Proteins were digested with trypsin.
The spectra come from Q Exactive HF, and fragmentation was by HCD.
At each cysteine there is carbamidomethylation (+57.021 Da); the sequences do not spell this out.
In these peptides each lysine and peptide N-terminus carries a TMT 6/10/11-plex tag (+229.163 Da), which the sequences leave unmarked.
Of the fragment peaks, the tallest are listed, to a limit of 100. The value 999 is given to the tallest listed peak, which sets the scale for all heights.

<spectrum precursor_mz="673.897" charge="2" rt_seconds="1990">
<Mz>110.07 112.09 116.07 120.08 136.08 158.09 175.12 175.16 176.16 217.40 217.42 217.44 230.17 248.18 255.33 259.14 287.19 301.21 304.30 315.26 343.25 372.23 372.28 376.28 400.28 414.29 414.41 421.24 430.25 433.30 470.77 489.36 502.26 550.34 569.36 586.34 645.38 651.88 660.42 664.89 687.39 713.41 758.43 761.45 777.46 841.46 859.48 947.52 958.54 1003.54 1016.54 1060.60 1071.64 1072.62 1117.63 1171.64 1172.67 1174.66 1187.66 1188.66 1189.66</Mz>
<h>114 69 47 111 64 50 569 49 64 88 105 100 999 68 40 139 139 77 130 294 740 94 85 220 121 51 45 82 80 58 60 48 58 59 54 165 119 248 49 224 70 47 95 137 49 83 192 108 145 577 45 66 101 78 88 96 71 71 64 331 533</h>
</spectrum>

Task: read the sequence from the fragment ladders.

Since the precursor at m/z 673.897 has charge 2+, its neutral mass is 1345.779 Da.

y ladder from the C-terminus, baseline water + proton = 19.018:
y1 175.12: +156.10 = R
y? 761.45: +586.33 = a gap of unknown composition
y? 947.52: +186.07 = a gap consistent with W, or A + D, or E + G
y? 1060.60: +113.08 = L/I
Delta (MH+ - last y): 286.19 = G with the terminal +229.16

b ions in order from the N-terminus, measured from a proton (1.007):
b1 287.19: +286.18 = G with the terminal +229.16
b2 400.28: +113.09 = L/I
b? 586.34: +186.06 = a gap consistent with W, or A + D, or E + G
b? 687.39: +101.05 = T
b? 758.43: +71.04 = A
b? 859.48: +101.05 = T
b? 958.54: +99.06 = V
b? 1071.64: +113.10 = L/I
What is left from the last b ion to MH+ less water: 257.14 = a gap consistent with A + W, or R + T

Joining the ladders at b 1071.64 and y 175.12: 101.03 = T

Result: GL[gap 186.06]TATVLTR, incomplete where a mass is shown. Leu and Ile weigh the same, so both are written L.

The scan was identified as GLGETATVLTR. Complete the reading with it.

186.06 Da is GE, whose residues add up to 186.064.
The peptide's calculated mass is 1345.777 Da.

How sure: 0.99
Peak labels:
230.17  intact tag
175.12  y1
664.89  prec-H2O++
859.48  b7
586.34  b4
958.54  b8
259.14  y2-NH3
287.19  b1
761.45  y7
400.28  b2
947.52  y9
1071.64  b9
758.43  b6
372.23  y3-NH3
372.28  a2
841.46  b7-H2O
1172.67  b10
687.39  b5
112.09  R-NH3 immonium
1060.60  y10
158.09  y1-NH3